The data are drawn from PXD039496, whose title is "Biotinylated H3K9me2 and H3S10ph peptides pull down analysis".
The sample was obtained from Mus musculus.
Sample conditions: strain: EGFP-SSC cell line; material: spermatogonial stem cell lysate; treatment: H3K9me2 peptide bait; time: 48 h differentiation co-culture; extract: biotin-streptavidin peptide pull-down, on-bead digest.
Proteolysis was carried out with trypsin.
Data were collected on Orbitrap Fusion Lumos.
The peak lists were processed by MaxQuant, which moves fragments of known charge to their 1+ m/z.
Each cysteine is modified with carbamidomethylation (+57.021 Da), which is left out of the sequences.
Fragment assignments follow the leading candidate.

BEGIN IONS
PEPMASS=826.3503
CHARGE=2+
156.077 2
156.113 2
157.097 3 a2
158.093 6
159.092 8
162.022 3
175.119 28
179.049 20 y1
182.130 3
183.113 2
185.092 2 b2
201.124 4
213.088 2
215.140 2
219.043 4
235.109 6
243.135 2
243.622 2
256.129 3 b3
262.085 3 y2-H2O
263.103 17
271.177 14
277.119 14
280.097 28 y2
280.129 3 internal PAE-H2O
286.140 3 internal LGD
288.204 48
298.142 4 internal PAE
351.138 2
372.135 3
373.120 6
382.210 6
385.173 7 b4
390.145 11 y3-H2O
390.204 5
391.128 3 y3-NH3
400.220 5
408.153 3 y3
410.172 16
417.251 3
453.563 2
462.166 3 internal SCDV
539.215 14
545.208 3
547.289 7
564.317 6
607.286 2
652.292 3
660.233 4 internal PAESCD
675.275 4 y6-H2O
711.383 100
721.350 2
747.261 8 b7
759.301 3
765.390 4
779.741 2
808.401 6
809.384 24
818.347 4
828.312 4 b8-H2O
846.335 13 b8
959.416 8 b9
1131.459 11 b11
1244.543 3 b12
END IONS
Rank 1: SPAESCDVLGDIQTC (prob. 0.99)
Calculated monoisotopic mass: 1650.6865 Da; Error: -0.3 ppm; Matched intensity: 28%; Bonds covered: 10 of 14; Protein match: Myb-binding protein 1A (Mybbp1a, Q7TPV4); Protein positions: 607-621; Species: Mus musculus; Precursor neutral mass: 1650.686 Da; Cleavage: one end was not made by the enzyme; Residues the ladder does not order: S1-P2, S5-D7, G10-D11